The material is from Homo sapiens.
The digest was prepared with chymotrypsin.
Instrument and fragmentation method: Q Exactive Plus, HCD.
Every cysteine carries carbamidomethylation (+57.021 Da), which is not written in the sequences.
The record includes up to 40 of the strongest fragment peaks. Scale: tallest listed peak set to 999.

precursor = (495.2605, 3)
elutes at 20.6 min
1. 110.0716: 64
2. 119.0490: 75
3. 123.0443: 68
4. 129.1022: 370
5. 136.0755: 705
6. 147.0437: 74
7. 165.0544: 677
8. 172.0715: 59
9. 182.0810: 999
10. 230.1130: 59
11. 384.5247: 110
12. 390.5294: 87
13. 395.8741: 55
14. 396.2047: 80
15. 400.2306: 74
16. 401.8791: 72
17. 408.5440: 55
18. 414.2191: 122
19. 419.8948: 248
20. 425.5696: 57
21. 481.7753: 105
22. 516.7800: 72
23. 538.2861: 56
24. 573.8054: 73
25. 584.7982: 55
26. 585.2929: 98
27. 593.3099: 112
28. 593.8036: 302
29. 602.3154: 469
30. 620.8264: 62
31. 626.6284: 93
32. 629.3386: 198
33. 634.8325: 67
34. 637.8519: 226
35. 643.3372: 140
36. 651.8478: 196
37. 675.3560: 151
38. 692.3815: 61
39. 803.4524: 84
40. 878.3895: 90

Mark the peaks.
182.08 y1 +Y; 400.23 b3 +KRD; 675.36 b6 +FGA; 803.45 b7 +K; 516.78 b9(2+) +TQ; 573.81 b10(2+) +N; 602.32 b11(2+) +G; 651.85 b12(2+) +V; 396.20 y7-H2O(2+); 593.31 b11-H2O(2+); 593.80 b11-NH3(2+); 643.34 b12-NH3(2+); 172.07 int(NG); 230.11 int(TQ); 136.08 immonium Y

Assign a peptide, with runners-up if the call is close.
KRDFGAKTQNGVY
Assignment confidence: very strong

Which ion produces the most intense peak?
The ion observed at m/z 182.0810 is y1. It represents the last residue (Y), charge 1+.